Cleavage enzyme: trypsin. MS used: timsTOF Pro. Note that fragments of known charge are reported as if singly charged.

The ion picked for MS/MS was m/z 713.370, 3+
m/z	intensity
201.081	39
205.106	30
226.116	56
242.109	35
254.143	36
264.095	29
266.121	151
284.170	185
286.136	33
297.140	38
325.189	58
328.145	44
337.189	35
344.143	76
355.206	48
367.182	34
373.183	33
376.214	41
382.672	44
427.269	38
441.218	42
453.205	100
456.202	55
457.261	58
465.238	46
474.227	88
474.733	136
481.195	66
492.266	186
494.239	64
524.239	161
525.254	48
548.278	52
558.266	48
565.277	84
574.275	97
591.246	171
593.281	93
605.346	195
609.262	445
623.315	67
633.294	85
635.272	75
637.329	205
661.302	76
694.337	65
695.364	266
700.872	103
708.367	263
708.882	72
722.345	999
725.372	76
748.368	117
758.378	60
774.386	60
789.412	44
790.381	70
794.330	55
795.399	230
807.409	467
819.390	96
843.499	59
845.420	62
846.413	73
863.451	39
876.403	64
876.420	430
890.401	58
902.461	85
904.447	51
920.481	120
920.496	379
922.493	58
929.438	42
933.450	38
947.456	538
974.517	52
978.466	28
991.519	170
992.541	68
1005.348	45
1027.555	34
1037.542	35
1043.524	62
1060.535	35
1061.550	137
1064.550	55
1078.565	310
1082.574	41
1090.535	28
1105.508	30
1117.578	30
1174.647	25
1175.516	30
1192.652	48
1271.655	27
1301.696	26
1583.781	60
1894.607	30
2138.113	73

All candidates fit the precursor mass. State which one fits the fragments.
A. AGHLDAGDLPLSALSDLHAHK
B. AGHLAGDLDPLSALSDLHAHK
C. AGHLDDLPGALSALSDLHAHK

AGHLDDLPGALSALSDLHAHK, candidate C.

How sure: very strong
Fragment ions: b7 = 722.345, b10 = 947.456, y7 = 807.409, b6 = 609.262, b9 = 876.420, y8 = 920.496, y10 = 1078.565, y5 = 605.346, y4 = 492.266, y2 = 284.170, b6-H2O = 591.246, y9 = 991.519, b3 = 266.121, y10-NH3 = 1061.550, b15-H2O++ = 700.872, internal-SDLH = 453.205, b8 = 819.390, b10++ = 474.227, b12-H2O++ = 565.277, internal-LDD = 344.143, y14++ = 708.882, y7-NH3 = 790.381, b5 = 494.239, b16-H2O++ = 758.378, internal-PGA = 226.116, y9-NH3 = 974.517, y3 = 355.206, y7-H2O = 789.412, b10-H2O = 929.438, b11 = 1060.535, y13-H2O = 1301.696